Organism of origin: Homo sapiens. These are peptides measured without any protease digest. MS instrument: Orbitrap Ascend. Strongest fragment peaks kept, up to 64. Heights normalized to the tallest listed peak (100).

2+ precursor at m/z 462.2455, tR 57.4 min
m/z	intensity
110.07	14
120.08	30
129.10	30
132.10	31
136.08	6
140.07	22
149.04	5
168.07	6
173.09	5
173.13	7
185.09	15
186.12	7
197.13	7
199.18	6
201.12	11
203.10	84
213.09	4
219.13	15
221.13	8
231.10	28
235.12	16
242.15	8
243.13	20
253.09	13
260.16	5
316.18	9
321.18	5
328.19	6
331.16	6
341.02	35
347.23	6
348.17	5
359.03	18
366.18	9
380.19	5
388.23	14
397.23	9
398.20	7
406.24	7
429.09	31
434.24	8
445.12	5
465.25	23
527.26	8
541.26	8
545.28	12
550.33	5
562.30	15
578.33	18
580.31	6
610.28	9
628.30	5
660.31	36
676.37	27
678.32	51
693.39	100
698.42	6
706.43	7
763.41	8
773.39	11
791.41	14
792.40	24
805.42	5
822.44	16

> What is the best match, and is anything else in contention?
TEGKTFQL
Certainty: high, 99%

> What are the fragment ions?
120.08	imm F
132.10	y1
203.10	a2
213.09	b2-H2O
231.10	b2
242.15	y2-H2O
243.13	y2-NH3
260.16	y2
398.20	b4-H2O
434.24	int GKTF
676.37	y6-NH3
693.39	y6
805.42	y7-NH3
822.44	y7
Likely also present: HDLVIKSL (2+), giving y2 219.13, b2 253.09, y3 347.23, b3 366.18, b4 465.25, b5 578.33, b6 706.43